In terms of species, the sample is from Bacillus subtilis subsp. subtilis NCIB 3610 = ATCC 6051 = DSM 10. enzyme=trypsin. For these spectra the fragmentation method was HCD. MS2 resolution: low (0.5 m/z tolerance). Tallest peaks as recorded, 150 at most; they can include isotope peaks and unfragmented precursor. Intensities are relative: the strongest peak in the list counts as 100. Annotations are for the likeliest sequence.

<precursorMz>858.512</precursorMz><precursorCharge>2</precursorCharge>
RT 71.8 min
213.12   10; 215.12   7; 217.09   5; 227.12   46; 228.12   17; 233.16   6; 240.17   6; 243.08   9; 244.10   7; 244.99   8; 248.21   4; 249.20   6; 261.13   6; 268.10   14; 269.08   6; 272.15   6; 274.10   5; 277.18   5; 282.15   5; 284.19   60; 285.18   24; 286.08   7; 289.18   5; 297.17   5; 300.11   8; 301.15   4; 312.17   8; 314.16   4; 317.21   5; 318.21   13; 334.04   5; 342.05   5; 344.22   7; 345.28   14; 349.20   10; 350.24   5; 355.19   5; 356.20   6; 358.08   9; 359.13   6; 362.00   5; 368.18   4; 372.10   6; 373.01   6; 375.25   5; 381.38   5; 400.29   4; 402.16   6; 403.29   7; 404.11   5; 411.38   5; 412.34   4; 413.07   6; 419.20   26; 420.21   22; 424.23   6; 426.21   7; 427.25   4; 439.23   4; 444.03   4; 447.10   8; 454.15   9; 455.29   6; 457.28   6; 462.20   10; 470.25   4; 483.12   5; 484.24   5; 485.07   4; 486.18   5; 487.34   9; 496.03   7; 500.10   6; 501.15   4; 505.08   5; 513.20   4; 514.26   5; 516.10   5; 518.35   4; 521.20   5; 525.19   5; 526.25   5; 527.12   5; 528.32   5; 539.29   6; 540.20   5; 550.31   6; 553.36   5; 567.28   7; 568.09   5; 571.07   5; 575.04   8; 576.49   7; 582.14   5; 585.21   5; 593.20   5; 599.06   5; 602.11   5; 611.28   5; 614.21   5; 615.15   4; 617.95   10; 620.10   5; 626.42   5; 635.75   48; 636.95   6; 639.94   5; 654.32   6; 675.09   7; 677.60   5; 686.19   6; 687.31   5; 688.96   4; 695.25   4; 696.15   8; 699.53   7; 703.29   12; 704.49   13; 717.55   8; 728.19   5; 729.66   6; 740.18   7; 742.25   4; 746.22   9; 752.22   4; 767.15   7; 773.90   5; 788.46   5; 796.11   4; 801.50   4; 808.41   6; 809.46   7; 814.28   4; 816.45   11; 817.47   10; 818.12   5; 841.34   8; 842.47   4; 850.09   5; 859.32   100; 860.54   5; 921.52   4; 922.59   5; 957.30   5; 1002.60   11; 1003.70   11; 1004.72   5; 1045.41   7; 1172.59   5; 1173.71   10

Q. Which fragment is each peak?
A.
mz,ion
248.21,y2 +TK
349.20,y3 +T
462.20,y4 +L
703.29,y6 +QL
816.45,y7 +L
1002.60,y8 +W
1172.59,y10 +GL
635.75,y11²⁺ +P
227.12,b2 +LL
284.19,b3 +G
526.25,b5-H2O
419.20,a4

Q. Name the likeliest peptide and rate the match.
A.
1. LLGYPGLWLQLLTTK, firm, 99%

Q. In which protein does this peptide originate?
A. Uncharacterized protein YqhQ (yqhQ, P54515), residues 269 to 283.

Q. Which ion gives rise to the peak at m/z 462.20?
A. The ion y4 accounts for m/z 462.20: the last 4 residues (LTTK), charge 1+.

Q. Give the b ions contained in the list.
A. b2 and b3.